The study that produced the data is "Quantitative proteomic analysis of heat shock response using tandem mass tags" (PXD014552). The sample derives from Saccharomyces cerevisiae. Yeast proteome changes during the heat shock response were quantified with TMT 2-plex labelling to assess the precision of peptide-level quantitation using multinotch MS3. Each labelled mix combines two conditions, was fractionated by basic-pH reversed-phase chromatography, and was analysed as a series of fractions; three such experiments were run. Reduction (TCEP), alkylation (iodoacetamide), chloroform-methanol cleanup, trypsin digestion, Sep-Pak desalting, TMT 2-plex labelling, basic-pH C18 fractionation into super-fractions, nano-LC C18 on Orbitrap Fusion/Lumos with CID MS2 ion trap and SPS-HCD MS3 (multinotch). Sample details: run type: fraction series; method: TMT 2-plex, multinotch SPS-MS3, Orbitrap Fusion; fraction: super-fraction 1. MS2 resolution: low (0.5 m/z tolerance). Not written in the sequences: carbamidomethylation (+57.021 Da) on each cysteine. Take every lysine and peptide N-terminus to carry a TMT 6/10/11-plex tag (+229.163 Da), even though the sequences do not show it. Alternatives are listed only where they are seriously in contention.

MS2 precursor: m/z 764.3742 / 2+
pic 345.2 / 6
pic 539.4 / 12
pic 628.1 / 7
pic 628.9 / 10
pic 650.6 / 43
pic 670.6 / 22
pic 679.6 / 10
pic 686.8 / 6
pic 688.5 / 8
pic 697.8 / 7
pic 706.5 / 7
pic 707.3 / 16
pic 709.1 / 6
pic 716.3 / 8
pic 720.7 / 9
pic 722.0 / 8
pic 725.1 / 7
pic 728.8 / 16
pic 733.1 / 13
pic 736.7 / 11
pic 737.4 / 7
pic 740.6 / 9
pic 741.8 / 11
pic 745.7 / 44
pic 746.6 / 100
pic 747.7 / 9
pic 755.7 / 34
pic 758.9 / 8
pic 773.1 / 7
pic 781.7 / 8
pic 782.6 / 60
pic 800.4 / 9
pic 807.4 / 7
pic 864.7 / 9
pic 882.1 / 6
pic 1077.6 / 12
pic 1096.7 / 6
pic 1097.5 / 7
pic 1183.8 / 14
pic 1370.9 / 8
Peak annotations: no assignments
Best candidate: no reliable match
Neutral mass: 1526.734 Da